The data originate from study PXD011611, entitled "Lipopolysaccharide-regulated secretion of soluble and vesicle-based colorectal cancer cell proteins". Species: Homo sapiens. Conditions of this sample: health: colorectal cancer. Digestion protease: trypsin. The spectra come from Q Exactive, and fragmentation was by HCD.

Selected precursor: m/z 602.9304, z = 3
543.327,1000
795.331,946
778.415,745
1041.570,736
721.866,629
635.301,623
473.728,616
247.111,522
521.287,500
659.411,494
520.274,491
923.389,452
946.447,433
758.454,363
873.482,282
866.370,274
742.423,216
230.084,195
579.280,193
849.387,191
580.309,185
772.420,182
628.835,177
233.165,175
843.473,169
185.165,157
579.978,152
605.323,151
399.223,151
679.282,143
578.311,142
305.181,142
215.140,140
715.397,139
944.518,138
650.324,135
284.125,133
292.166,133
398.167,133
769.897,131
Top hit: YKFENW(+15.99)GAC(+57.02)DGGTGTK (doubtful)
Observed mass: 1805.769 Da
Peak annotations:
y3: 305.181
y6: 520.274
y7: 635.301
y8: 795.331
y8^2: 398.167
y9: 866.370
y10: 923.389
b2: 292.166